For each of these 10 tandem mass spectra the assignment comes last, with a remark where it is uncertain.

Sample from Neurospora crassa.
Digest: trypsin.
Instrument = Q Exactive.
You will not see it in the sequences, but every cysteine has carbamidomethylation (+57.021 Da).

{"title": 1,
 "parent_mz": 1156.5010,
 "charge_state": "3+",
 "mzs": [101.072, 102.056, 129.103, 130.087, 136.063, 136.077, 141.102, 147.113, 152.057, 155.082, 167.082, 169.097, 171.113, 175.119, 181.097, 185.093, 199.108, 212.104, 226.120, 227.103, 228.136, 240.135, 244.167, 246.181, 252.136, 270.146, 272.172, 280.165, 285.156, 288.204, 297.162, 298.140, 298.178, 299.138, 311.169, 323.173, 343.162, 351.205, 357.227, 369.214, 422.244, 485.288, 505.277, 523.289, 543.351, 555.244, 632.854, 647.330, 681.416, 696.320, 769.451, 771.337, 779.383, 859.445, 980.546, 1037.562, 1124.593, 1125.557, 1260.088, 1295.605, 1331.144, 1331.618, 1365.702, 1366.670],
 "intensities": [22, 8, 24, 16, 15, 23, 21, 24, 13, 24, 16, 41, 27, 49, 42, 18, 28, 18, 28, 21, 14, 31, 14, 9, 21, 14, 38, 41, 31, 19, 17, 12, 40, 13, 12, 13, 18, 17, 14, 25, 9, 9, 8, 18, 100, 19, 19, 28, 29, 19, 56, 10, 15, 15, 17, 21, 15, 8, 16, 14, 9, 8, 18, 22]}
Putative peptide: TSQYNDLVGT(ph)PAPSDDEDDGPSSGPNPEPSLVK at M+2, 35%; alternatively TS(ph)QYNDLVGTPAPSDDEDDGPSSGPNPEPSLVK at M+2, 30%; alternatively T(ph)SQYNDLVGTPAPSDDEDDGPSSGPNPEPSLVK at M+2, 5%; alternatively TSQY(ph)NDLVGTPAPSDDEDDGPSSGPNPEPSLVK at M+2, 5%
Protein match: Hormone-sensitive lipase (NCU06809, Q7RV33) | Position in protein: 374-406
Peaks accounted for, assuming the first:
543.351 y5
769.451 y7
280.165 internal PSL-H2O
298.178 internal PSL
147.113 y1
129.103 y1-H2O
136.077 imm Y
101.072 imm Q
1037.562 y10
343.162 internal NDL
1365.702 y14
980.546 y9
130.087 y1-NH3
1124.593 y11
299.138 b3-H2O
246.181 y2
102.056 imm E

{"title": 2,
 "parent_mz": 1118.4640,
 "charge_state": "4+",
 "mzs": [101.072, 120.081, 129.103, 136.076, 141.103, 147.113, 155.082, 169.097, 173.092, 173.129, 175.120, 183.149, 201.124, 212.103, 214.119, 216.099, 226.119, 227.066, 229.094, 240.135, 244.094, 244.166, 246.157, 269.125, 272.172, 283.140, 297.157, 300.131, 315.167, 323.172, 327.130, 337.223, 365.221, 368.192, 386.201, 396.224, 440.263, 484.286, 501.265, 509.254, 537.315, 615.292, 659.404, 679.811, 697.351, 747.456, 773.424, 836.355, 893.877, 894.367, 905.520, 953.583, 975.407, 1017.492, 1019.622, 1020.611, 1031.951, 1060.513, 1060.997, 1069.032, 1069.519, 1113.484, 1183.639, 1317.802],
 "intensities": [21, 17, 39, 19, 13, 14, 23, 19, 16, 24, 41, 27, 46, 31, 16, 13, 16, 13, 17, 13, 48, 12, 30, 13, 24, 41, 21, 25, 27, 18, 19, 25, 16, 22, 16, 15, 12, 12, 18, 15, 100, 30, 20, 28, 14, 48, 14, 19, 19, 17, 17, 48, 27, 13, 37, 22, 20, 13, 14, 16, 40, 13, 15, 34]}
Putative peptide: GGVTATDIEDQTVDQASNENTYLYDS(ph)EDEPDEDRLEEAR at M+1, 90%
Protein match: Vacuolar transporter chaperone complex subunit 4 (NCU08110, Q7SCX0) | Position in protein: 549-587
Peaks accounted for:
175.120 y1
246.157 y2
615.292 y10^2
679.811 y11^2
315.167 b4
975.407 y16-H3PO4^2
368.192 b5-H2O
101.072 imm Q
297.157 b4-H2O
1031.951 y17-H3PO4^2
836.355 y14-H3PO4^2
136.076 imm Y
893.877 y15-H3PO4^2
386.201 b5
214.119 b3
509.254 y8^2
697.351 b8-H2O
773.424 y6
1113.484 y18-H3PO4^2
1017.492 y8

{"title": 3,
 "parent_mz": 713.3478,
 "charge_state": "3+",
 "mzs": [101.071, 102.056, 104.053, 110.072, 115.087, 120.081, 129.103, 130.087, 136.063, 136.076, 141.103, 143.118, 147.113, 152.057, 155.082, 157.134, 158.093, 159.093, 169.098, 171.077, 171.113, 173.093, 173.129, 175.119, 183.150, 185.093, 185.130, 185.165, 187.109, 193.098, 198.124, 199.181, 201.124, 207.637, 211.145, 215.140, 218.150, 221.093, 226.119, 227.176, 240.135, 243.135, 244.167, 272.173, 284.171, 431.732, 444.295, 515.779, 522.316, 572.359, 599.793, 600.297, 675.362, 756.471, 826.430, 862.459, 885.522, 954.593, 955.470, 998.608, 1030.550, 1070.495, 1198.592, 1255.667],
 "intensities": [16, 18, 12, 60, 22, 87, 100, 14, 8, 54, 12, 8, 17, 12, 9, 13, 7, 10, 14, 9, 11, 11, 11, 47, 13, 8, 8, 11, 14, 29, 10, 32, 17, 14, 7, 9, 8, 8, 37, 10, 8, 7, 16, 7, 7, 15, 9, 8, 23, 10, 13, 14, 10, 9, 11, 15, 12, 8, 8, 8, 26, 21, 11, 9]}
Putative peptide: GYGGDVWFPQPAPQDHPLR at M+1, 75%
Peaks accounted for:
120.081 imm F
110.072 imm H
136.076 imm Y
175.119 y1
193.098 a2
1030.550 y9
522.316 y4
101.071 imm Q
862.459 y7
431.732 y7^2
159.093 imm W
1255.667 y11
515.779 y9^2
221.093 b2
158.093 y1-NH3

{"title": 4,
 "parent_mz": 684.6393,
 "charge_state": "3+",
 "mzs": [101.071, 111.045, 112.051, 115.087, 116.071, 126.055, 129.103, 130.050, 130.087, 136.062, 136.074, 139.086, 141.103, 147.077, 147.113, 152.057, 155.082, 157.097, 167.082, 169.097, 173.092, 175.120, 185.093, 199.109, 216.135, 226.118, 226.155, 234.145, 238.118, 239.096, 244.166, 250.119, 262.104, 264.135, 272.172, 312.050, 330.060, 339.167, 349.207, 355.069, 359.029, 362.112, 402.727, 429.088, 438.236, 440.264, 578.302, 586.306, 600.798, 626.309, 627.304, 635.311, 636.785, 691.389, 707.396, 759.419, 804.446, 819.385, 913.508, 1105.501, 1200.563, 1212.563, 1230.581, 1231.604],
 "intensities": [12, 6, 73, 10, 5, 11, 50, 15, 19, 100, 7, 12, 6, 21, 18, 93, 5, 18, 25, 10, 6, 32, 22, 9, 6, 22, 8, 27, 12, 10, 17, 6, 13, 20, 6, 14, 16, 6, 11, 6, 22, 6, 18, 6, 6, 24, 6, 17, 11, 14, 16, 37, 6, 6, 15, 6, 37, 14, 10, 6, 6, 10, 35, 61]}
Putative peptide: GVS(ph)PTPSATS(ph)TTPSATVTTK at M+1, 15%; alternatively GVS(ph)PT(ph)PSATSTTPSATVTTK at M+1, 10%; alternatively GVS(ph)PTPSATSTT(ph)PSATVTTK at M+1, 10%; alternatively GVS(ph)PTPSAT(ph)STTPSATVTTK at M+1, 5%
Peaks accounted for, assuming the first:
129.103 a2
804.446 y8
226.118 b3-H3PO4
130.087 y1-NH3
402.727 y8^2
147.113 y1
157.097 b2
707.396 y7
139.086 b2-H2O
349.207 y3
116.071 y2-NH3^2

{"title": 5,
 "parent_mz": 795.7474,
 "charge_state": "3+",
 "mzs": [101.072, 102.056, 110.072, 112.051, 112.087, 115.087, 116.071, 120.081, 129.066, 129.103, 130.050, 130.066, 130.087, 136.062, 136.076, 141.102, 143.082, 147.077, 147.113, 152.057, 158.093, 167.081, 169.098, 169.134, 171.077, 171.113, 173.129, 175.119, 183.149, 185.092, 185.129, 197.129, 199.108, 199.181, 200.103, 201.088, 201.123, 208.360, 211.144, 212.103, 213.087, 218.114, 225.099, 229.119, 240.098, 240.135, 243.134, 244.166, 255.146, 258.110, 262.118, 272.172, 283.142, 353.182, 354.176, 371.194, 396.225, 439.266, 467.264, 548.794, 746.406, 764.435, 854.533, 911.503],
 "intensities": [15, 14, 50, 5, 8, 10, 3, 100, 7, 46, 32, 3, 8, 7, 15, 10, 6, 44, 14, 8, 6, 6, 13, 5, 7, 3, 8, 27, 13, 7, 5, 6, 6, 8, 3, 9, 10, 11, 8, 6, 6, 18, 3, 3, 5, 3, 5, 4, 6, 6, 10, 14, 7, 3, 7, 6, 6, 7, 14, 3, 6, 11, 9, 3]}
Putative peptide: APANLPSIFNATSTDIEQLLAAQ, 90%
Protein match: Small ribosomal subunit protein uS11 (rps-0, Q01291) | Position in protein: 2-24 | Specificity: one end was not made by the enzyme
Peaks accounted for:
120.081 imm F
147.077 y1
130.050 y1-NH3
218.114 y2
101.072 imm Q
467.264 b5
102.056 imm E
169.098 b2
764.435 b8
141.102 a2
201.088 y2-NH3
283.142 internal PAN
354.176 b4
439.266 a5
129.066 y1-H2O
371.194 internal IEQ
396.225 internal PANL
240.135 b3
200.103 y2-H2O
911.503 b9
353.182 internal IEQ-H2O

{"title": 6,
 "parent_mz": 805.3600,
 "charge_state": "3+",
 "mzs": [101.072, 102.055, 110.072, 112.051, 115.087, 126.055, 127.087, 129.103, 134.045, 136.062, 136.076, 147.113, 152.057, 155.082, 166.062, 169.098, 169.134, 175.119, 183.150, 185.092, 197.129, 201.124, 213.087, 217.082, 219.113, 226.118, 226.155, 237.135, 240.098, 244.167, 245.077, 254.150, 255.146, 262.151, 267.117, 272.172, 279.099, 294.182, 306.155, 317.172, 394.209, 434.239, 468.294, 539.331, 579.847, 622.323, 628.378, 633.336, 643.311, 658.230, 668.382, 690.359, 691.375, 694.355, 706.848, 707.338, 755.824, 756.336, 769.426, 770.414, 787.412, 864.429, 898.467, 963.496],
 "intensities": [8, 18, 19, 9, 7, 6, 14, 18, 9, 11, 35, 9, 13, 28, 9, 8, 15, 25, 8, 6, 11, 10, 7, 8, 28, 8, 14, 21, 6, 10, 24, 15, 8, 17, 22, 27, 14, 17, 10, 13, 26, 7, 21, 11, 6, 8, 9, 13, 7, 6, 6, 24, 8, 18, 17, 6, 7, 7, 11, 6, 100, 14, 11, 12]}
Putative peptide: TNSRNVY(ph)DEQEVETEAPPVR at M+1, 60%; alternatively TN(deam)SRNVY(ph)DEQEVETEAPPVR, 10%; alternatively T(ph)NSRNVYDEQEVETEAPPVR at M+1, 10%; alternatively TNS(ph)RNVYDEQEVETEAPPVR at M+1, 5%
Protein match: BAR domain-containing protein (NCU01068, Q1K8A1) | Position in protein: 275-294
Peaks accounted for, assuming the first:
136.076 imm Y
175.119 y1
468.294 y4
102.055 imm E
539.331 y5
769.426 y7
898.467 y8
101.072 imm Q
668.382 y6

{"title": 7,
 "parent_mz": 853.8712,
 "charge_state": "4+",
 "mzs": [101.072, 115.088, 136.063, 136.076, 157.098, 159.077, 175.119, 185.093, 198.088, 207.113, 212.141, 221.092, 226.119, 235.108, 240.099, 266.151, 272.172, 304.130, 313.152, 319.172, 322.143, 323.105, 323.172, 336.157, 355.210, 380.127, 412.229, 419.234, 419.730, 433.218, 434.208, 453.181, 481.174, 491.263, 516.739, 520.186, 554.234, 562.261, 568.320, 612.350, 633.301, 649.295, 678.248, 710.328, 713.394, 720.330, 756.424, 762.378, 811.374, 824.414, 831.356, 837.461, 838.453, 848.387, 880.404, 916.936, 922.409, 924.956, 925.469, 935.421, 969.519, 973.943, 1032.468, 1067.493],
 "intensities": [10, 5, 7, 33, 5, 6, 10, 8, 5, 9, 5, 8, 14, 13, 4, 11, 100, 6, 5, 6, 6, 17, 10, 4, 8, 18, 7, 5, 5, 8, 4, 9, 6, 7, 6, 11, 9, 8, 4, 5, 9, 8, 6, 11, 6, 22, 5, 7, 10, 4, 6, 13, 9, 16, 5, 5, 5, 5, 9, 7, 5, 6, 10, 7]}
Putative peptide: YATPPAPQPS(ph)TSRPPS(ph)GLDGQNPSQSAENGSR at M+1, 15%; alternatively YATPPAPQPSTS(ph)RPPS(ph)GLDGQNPSQSAENGSR at M+1, 15%; alternatively YATPPAPQPS(ph)TS(ph)RPPSGLDGQNPSQSAENGSR at M+1, 15%; alternatively YATPPAPQPST(ph)S(ph)RPPSGLDGQNPSQSAENGSR at M+1, 10%
Peaks accounted for, assuming the first:
136.076 imm Y
720.330 y7
848.387 y8
235.108 b2
266.151 internal PPA
175.119 y1
323.172 internal PQP
1032.468 y10
101.072 imm Q
633.301 y6
207.113 a2
433.218 y4
562.261 y5
935.421 y9
491.263 internal PPAPQ
319.172 y3
516.739 y10^2
678.248 internal PQPS(ph)TS
831.356 y8-NH3
313.152 internal PSQ
336.157 b3

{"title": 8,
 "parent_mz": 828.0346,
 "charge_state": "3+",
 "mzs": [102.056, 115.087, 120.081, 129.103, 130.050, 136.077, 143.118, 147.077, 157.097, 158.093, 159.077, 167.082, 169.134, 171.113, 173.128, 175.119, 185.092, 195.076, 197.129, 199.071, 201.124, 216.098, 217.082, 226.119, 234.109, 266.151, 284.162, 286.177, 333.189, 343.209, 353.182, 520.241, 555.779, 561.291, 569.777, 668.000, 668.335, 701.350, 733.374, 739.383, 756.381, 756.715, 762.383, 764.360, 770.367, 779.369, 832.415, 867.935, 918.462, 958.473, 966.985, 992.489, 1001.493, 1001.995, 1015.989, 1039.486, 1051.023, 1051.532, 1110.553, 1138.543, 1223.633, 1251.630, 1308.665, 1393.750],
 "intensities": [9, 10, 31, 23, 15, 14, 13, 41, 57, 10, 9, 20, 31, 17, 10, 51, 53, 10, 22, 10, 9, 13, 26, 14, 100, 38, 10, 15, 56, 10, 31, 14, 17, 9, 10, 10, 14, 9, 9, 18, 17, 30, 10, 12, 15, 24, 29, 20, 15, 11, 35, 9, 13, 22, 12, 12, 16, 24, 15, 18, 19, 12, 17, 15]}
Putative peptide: SPVS(ph)PTAGEFTFAPRQS(ph)LDSAR at M+1, 50%; alternatively SPVS(ph)PTAGEFT(ph)FAPRQSLDSAR at M+1, 30%
Protein match: Uncharacterized protein (NCU00521, Q7SCL6) | Position in protein: 130-151
Peaks accounted for, assuming the first:
157.097 a2
333.189 y3
185.092 b2
175.119 y1
266.151 b3-H2O
966.985 y18-H3PO4^2
120.081 imm F
353.182 b4-H3PO4
169.134 internal PV-CO
832.415 y15-H3PO4^2
779.369 y13-H2O^2
197.129 internal PV
867.935 y16-H3PO4^2
167.082 b2-H2O
739.383 y13-H3PO4^2
918.462 y17-H3PO4^2
216.098 y4-NH3^2
1015.989 y18^2
284.162 b3
158.093 y1-NH3
561.291 y5
159.077 internal SA
102.056 imm E

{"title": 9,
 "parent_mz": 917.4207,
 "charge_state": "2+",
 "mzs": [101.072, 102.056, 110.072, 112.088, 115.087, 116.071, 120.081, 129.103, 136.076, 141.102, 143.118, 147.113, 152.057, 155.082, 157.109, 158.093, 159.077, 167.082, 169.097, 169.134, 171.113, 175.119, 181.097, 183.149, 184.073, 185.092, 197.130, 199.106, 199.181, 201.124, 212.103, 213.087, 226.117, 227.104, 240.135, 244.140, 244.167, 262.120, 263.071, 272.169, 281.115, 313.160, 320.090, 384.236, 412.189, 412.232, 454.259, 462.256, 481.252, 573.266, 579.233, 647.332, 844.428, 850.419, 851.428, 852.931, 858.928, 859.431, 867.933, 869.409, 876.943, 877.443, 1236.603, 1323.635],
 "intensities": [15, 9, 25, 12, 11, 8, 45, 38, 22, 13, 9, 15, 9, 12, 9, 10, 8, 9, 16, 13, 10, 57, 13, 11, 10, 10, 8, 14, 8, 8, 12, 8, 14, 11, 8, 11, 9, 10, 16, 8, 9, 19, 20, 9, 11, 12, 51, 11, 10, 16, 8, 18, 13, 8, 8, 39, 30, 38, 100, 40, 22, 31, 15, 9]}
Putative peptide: RSS(ph)VSPYSLEMGLGNR at M+1, 80%; alternatively RS(ph)SVSPYSLEMGLGNR at M+1, 10%
Protein match: UPF0016 domain-containing protein (NCU01990, Q7SFP1) | Position in protein: 355-370
Peaks accounted for, assuming the first:
867.933 precursor-H3PO4^2
175.119 y1
136.076 imm Y
313.160 b3-H3PO4
647.332 y6
1236.603 y11
412.232 b4-H3PO4
112.088 imm R-NH3
244.140 b2
158.093 y1-NH3
1323.635 y12
157.109 y1-H2O
102.056 imm E
579.233 b5-H2O

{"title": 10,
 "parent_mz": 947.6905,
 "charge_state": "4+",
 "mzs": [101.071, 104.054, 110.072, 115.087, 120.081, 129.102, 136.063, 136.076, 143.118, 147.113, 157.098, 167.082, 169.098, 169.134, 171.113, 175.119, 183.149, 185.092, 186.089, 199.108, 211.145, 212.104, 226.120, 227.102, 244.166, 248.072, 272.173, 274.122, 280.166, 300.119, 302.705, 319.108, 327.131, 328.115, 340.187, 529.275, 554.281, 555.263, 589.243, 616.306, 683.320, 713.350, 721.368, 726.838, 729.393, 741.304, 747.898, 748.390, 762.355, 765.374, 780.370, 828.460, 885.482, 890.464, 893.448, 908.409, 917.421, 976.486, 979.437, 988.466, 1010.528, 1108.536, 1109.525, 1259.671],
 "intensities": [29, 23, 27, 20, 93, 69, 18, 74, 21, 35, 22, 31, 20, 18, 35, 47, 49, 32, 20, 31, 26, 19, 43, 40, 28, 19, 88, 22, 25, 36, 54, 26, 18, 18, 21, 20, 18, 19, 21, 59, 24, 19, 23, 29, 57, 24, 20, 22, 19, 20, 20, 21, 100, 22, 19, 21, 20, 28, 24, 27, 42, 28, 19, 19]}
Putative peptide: NPS(ph)PLSTPQMTPSDYGAGLGQPSYFNLGVLSQEPR at M+2, 30%; alternatively NPS(ph)PLSTPQMTPSDYGAGLGQ(deam)PSYFNLGVLSQEPR at M+1, 15%; alternatively NPS(ph)PLSTPQ(deam)MTPSDYGAGLGQPSYFNLGVLSQEPR at M+1, 15%; alternatively NPSPLST(ph)PQMTPSDYGAGLGQPSYFNLGVLSQEPR at M+2, 5%
Peaks accounted for, assuming the first:
885.482 y8
120.081 imm F
272.173 y2
136.076 imm Y
616.306 y5
729.393 y6
175.119 y1
300.119 internal PSD
101.071 imm Q
104.054 imm M
828.460 y7
589.243 b5
529.275 y4
186.089 internal GAG
555.263 internal PQMTP
212.104 b2
1259.671 y11